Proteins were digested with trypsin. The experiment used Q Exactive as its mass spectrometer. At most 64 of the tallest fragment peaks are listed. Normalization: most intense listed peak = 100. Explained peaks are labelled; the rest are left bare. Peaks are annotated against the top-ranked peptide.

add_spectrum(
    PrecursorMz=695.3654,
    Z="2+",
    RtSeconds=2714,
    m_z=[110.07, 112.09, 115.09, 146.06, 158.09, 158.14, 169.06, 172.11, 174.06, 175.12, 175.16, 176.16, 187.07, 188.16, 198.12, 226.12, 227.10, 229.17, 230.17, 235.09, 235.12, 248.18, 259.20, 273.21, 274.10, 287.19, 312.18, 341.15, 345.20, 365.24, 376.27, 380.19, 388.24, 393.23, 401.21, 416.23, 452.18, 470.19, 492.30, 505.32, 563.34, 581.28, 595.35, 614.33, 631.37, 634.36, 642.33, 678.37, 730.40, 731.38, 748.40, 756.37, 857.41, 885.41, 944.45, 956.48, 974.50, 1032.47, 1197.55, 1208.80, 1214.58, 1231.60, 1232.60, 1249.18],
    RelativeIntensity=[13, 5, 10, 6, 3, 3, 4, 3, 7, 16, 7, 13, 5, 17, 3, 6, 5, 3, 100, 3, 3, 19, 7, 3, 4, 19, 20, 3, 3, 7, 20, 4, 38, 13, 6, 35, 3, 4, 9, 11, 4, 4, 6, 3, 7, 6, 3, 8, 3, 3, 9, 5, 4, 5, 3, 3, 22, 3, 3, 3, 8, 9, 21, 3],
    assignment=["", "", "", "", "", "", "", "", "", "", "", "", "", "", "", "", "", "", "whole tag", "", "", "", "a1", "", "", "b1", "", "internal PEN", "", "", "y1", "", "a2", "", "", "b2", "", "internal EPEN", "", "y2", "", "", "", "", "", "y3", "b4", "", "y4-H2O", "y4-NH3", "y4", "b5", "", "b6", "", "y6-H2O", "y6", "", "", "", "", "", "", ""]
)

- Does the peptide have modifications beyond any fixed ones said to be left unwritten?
  Yes, list a TMT 6/10/11-plex tag on the N-terminus and a TMT 6/10/11-plex tag on K8.

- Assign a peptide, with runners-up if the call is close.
    [TMT6plex]-GEPENEEK[TMT6plex] 0.99

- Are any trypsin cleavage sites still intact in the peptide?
  None were missed.

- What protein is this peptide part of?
  Heterochromatin protein 1-binding protein 3 (HP1BP3, Q5SSJ5), residues 98 to 105.

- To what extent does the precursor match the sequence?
  Calculation gives m/z 695.3667, hence an error of -1.9 ppm.